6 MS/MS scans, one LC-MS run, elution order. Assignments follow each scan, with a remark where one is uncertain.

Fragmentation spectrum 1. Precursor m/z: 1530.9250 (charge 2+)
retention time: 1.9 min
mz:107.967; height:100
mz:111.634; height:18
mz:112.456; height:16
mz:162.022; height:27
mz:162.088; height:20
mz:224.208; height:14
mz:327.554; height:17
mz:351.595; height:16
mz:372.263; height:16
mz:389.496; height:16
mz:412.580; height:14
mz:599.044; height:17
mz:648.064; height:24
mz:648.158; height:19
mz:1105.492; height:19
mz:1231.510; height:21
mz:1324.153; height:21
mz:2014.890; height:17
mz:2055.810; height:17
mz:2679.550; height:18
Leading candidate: no reliable match

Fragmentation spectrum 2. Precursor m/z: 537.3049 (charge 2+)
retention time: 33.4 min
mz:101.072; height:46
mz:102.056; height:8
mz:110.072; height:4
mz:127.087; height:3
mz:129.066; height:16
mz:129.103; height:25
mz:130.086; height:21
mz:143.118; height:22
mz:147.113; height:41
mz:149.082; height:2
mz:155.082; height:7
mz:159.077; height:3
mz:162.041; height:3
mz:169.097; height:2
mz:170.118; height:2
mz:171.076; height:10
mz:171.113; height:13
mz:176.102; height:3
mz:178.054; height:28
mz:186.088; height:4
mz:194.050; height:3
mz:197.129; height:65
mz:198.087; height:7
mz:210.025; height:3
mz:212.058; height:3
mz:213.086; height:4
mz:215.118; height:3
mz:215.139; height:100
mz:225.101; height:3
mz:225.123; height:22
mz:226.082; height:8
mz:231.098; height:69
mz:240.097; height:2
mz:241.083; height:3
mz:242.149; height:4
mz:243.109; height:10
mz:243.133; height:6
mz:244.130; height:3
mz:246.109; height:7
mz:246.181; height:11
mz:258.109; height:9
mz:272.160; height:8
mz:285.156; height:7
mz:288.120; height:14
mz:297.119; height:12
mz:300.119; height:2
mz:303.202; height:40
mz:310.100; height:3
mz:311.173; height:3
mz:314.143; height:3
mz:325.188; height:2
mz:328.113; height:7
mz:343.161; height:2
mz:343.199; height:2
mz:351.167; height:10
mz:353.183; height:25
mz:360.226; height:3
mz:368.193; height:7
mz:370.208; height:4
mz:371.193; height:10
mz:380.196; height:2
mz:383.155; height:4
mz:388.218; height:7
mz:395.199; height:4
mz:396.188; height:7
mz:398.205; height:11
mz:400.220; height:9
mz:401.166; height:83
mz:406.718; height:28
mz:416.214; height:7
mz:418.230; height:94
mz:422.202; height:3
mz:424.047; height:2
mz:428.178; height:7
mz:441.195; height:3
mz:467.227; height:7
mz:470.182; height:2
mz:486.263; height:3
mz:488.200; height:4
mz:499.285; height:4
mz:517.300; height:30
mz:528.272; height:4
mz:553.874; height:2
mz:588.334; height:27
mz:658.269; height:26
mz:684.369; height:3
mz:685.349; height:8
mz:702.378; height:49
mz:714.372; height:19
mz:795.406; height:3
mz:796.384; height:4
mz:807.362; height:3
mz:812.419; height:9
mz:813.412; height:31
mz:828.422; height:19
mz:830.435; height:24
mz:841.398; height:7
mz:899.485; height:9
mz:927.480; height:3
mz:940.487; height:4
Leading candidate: unknown

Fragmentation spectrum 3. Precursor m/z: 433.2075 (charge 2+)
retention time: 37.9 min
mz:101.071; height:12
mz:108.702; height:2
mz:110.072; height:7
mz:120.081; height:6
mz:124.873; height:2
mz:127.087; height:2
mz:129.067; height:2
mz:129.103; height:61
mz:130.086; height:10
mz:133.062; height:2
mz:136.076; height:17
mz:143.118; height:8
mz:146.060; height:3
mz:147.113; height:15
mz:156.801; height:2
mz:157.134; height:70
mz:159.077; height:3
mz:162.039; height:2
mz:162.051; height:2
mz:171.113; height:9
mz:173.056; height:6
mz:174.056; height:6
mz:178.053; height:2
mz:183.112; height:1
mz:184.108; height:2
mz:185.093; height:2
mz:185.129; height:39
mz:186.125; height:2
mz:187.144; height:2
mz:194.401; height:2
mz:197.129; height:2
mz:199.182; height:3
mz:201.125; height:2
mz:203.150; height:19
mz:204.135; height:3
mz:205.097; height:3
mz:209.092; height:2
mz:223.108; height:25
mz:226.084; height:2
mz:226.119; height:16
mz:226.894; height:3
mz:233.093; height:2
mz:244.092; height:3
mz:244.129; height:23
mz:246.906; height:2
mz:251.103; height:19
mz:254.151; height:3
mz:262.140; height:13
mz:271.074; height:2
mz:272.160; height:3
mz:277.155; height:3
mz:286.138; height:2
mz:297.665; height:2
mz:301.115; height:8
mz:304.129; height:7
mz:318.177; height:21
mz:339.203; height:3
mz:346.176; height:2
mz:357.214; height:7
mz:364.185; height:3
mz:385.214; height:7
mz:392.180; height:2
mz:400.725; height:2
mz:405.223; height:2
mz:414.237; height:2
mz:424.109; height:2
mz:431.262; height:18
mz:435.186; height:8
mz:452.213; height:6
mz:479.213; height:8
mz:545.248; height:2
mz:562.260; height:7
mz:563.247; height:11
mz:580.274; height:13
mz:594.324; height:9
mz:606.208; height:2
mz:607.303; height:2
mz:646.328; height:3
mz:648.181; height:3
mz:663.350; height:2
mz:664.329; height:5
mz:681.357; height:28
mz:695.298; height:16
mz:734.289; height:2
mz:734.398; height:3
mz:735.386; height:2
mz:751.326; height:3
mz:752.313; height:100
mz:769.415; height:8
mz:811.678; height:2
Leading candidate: LGFGDNDK [0.50]
Peak assignments:
147.11 → y1 +K
262.14 → y2 +D
695.30 → y6
752.31 → y7 +G
171.11 → b2 +LG
318.18 → b3 +F
129.10 → y1-H2O
130.09 → y1-NH3
244.13 → y2-H2O
143.12 → a2
120.08 → F immonium

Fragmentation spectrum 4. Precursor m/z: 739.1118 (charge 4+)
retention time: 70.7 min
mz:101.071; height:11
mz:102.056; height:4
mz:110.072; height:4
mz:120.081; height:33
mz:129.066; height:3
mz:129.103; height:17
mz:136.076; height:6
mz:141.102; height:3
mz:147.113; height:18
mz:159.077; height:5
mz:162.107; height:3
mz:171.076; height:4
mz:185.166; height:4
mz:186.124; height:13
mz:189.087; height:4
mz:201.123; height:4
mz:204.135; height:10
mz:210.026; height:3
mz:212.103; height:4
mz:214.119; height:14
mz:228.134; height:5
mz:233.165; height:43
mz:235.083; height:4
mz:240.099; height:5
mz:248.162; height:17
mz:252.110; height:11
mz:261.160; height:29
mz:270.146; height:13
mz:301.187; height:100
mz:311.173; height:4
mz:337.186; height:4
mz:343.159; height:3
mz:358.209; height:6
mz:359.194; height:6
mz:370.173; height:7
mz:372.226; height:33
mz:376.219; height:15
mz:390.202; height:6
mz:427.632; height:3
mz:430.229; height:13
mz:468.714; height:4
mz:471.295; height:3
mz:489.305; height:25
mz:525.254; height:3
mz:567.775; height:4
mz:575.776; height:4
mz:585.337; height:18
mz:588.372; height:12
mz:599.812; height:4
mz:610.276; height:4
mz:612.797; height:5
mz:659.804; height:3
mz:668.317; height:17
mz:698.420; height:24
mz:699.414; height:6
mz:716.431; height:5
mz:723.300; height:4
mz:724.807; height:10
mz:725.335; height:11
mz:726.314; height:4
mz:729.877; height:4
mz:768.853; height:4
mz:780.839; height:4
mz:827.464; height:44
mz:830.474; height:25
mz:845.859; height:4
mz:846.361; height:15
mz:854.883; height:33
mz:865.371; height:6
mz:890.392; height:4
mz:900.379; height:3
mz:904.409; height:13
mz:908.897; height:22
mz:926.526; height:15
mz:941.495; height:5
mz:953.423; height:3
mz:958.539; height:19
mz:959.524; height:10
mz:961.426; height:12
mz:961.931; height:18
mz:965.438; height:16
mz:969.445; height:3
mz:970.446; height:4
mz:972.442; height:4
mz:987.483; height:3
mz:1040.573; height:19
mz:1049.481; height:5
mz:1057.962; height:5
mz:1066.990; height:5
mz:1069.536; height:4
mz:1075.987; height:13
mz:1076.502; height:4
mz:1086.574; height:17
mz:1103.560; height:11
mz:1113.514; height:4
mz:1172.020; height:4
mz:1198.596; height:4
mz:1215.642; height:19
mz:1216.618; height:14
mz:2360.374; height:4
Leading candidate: unassigned

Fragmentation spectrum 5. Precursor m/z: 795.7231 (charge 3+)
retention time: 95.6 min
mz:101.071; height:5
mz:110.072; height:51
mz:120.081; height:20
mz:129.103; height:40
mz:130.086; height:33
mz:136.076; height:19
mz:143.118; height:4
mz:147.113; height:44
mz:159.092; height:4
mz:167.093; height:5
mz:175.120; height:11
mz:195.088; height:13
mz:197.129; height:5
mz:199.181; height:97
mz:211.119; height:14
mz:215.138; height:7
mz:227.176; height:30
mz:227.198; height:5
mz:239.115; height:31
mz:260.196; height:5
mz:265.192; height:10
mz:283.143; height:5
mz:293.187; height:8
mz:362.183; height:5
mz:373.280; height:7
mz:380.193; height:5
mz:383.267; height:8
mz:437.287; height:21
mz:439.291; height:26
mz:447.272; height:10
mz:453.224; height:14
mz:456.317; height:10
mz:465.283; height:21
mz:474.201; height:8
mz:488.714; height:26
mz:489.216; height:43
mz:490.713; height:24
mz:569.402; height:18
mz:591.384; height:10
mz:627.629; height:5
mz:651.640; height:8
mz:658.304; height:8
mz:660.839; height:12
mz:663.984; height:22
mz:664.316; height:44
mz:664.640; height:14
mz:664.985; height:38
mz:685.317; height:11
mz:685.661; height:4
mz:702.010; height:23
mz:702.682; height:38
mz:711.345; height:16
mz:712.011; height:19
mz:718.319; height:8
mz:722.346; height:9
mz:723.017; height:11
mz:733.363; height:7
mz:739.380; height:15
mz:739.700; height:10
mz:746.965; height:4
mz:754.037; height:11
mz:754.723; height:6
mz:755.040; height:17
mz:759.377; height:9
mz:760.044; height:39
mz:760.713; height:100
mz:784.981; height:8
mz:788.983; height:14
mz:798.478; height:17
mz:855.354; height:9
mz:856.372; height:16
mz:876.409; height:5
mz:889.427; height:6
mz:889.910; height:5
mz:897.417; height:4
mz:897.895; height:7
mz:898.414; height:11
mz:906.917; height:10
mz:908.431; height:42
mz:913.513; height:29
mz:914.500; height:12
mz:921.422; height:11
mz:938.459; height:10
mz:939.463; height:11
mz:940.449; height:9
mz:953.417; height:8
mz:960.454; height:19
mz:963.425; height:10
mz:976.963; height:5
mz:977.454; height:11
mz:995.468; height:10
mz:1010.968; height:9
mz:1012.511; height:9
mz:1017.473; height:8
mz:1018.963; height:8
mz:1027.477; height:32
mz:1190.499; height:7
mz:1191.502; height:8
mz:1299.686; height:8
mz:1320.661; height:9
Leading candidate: unassigned

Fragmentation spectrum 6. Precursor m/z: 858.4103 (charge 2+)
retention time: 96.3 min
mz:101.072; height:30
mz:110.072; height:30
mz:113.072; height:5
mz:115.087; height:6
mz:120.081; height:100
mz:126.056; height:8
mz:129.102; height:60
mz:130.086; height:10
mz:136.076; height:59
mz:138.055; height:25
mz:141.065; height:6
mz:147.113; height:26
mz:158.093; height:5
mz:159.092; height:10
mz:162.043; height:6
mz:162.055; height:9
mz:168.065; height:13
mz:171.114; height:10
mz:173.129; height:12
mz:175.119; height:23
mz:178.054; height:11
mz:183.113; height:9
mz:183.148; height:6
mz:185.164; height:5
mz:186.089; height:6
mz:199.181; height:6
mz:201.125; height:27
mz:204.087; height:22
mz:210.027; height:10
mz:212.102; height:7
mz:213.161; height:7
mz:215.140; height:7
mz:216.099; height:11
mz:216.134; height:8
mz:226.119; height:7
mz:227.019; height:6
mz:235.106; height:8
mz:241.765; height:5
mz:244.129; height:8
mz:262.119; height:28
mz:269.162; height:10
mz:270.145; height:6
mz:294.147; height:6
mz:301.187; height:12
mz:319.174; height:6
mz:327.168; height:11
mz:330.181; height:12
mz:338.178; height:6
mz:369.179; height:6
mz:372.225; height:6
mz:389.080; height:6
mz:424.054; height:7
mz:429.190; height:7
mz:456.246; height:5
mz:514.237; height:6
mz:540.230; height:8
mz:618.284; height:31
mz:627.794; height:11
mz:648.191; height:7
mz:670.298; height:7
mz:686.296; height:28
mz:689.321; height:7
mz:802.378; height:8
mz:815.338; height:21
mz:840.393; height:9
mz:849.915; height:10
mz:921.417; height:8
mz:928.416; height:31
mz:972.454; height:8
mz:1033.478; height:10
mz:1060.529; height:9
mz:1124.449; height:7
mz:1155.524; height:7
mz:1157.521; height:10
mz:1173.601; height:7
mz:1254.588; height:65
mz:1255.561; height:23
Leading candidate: LSFNPTQLEEQC(cam)HI [0.95]
Molecular formula: C74H114N20O25S
Share of listed intensity explained: 38%
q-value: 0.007
Peak assignments:
269.16 → y2 +HI
429.19 → y3 +C(cam)
686.30 → y5 +EQ
815.34 → y6 +E
928.42 → y7 +L
1157.52 → y9 +TQ
1254.59 → y10 +P
627.79 → y10^2+
201.13 → b2 +LS
540.23 → y4-NH3
183.11 → b2-H2O
330.18 → b3-H2O
173.13 → a2
327.17 → internal-PTQ
101.07 → Q immonium
110.07 → H immonium
120.08 → F immonium

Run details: Biological source: Rosa x damascena. Proteomic profiling of exosomes derived from Rosa damascena stem cells. Exosome proteins were separated by SDS-PAGE and the gel was cut into molecular-weight fractions that were digested and analysed by LC-MS/MS. Proteins lysed in SDS buffer by boiling, quantified by BCA, 20 µg separated by 12% SDS-PAGE, gel sliced into molecular-weight fractions, reduced, alkylated, in-gel trypsin digested, peptides extracted; LC-MS/MS on Q Exactive. Experimental condition: material: stem cell-derived exosome; extract: SDS-PAGE in-gel tryptic digest. Cleavage enzyme: trypsin. Instrument of acquisition: Q Exactive.